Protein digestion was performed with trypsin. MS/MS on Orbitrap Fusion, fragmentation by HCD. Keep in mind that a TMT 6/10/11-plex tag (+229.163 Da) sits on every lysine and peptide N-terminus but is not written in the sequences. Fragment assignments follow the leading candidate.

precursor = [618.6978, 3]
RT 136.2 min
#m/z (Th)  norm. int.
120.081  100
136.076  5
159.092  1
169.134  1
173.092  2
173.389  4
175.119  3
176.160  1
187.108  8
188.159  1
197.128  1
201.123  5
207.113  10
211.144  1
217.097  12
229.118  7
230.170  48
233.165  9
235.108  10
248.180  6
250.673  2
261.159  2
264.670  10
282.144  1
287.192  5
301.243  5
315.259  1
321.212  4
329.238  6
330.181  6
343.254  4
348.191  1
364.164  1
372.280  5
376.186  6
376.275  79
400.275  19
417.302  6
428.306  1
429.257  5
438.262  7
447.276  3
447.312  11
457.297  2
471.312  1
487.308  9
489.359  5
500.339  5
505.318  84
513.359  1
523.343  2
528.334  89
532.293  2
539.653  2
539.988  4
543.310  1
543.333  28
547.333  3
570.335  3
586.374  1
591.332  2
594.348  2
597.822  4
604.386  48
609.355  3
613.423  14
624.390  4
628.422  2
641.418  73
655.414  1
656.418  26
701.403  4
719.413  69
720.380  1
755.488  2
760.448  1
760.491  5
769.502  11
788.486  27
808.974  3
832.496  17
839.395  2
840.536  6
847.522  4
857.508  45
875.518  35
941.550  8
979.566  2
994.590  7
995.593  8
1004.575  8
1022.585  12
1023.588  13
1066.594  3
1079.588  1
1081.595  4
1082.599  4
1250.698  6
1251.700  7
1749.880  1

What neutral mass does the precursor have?
Neutral mass: 1853.072 Da; formula: (m/z − 1.00728) × 3.

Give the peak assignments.
376.275,y1+ +K
505.318,y2+ +E
604.386,y3+ +V
719.413,y4+ +D
832.496,y5+ +I
979.566,y6+ +F
1066.594,y7+ +S
287.192,b1+ +G
400.275,b2+ +I
528.334,b3+ +Q
641.418,b4+ +I
788.486,b5+ +F
875.518,b6+ +S
1022.585,b7+ +F
1250.698,b9+ +ID
487.308,y2-H2O+
586.374,y3-H2O+
701.403,y4-H2O+
624.390,b4-NH3+
857.508,b6-H2O+
1004.575,b7-H2O+
372.280,a2+
500.339,a3+
613.423,a4+
760.491,a5+
847.522,a6+
994.590,a7+
201.123,int. ID-CO
207.113,int. FS-CO
217.097,int. FS-H2O
229.118,int. ID
233.165,int. IF-CO
235.108,int. FS
261.159,int. IF
330.181,int. IFS-H2O
348.191,int. IFS
376.186,int. FID
120.081,F immonium
230.170,intact tag
995.593,a7+ isotope
1023.588,b7+ isotope
1251.700,b9+ isotope

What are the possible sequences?
1. GIQIFSFIDVEK | 99%

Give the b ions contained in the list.
b1, b2, b3, b4, b5, b6, b7 and b9.

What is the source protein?
Long-chain-fatty-acid--CoA ligase (ACSL1, Q9VVT8), residues 249 to 260 (not unique: other genes encoding it, 2).

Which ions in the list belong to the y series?
y1, y2, y3, y4, y5, y6 and y7.

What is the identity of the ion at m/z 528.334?
That peak, m/z 528.334, is b3+: the first 3 residues (GIQ), charge 1+.